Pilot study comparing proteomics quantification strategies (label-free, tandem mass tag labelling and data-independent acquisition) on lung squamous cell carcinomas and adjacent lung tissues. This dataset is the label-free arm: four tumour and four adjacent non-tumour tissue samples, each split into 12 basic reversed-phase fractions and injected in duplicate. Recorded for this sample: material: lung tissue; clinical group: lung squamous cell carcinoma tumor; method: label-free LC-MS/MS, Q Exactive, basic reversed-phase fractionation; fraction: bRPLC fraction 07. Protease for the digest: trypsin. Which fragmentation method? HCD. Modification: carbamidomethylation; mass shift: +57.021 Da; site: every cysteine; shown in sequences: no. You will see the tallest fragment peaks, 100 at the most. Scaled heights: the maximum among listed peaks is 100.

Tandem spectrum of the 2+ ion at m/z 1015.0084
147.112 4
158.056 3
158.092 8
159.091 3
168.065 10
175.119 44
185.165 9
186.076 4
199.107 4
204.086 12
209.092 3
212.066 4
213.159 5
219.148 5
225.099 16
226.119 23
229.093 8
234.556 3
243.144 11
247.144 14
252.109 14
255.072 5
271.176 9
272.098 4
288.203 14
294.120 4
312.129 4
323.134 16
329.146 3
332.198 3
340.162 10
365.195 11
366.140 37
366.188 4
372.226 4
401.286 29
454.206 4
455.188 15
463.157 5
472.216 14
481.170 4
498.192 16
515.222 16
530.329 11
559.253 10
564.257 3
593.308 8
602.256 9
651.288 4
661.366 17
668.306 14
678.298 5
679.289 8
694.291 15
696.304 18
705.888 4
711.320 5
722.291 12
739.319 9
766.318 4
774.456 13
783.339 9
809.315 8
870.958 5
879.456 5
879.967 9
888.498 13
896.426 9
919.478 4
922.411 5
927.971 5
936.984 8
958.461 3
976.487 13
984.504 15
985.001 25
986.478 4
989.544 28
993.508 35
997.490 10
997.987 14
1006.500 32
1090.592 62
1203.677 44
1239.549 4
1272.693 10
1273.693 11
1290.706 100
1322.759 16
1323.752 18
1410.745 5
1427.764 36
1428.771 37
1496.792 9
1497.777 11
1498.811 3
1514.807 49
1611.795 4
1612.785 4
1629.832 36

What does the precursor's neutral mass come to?
Take the m/z, subtract 1.00728, multiply what remains by 2, and you get 2028.002 Da.

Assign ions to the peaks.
[(158.056, "b1"), (158.092, "y1-NH3"), (175.119, "y1"), (225.099, "SH internal"), (243.144, "NK internal"), (255.072, "b2-NH3"), (271.176, "y2-NH3"), (272.098, "b2"), (288.203, "y2"), (294.120, "SHS-H2O internal"), (312.129, "SHS internal"), (401.286, "y3"), (498.192, "b4-NH3"), (515.222, "b4"), (530.329, "y4"), (602.256, "b5"), (661.366, "y5"), (711.320, "a6"), (722.291, "b6-NH3"), (739.319, "b6"), (774.456, "y6"), (809.315, "b7-NH3"), (870.958, "y15-NH3++"), (879.456, "y15++"), (888.498, "y7"), (922.411, "b8-NH3"), (989.544, "y8"), (1006.500, "parent-NH3++"), (1090.592, "y9"), (1203.677, "y10"), (1272.693, "y11-H2O"), (1273.693, "y11-NH3"), (1290.706, "y11"), (1410.745, "y12-NH3"), (1427.764, "y12"), (1428.771, "y12 isotope"), (1496.792, "y13-H2O"), (1497.777, "y13-NH3"), (1514.807, "y13"), (1611.795, "y14-H2O"), (1612.785, "y14-NH3"), (1629.832, "y14")]

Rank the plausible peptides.
[+43.0058]-NNKDSHSLTTNIMEILR (firm, 99%)

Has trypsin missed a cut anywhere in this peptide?
Missed after K3; count 1.

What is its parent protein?
Fibrinogen alpha chain (FGA, P02671), residues 98 to 114.

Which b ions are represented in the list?
b1, b2, b4, b5 and b6.